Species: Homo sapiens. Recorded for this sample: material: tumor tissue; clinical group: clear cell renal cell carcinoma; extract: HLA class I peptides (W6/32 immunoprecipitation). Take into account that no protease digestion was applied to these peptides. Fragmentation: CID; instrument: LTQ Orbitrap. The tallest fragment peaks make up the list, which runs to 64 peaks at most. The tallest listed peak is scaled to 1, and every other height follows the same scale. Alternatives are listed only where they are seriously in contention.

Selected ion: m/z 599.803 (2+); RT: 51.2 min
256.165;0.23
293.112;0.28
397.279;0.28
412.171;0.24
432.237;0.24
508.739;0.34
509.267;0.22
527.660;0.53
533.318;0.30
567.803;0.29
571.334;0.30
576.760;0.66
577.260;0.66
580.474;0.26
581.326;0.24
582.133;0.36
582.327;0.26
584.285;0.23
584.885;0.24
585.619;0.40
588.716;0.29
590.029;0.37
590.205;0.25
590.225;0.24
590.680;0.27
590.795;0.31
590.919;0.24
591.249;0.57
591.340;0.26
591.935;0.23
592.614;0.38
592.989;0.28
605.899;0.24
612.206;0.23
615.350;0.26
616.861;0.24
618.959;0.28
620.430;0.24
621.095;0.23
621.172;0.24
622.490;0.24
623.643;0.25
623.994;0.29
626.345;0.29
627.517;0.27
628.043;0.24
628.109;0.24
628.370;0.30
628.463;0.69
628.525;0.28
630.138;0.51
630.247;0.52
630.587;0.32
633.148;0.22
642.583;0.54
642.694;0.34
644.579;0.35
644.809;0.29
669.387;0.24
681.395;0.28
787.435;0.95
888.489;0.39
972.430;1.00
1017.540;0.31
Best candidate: ILKDM(ox)GITEY (prob. 90%)
PTMs: oxidation on M5 | Elemental formula: C53H87N11O18S | Calculated monoisotopic mass: 1197.5951 Da | Intensity explained: 19% | Backbone bonds with an ion: 4 of 9 | Residues the ladder does not order: K3-I7
Peak annotations: 412.171 = y3+ | 972.430 = y8+ | 787.435 = b7+ | 888.489 = b8+ | 1017.540 = b9+ | 509.267 = b9++ | 293.112 = y2-H2O+ | 567.803 = prec-CH4SO++ | 590.795 = prec-H2O++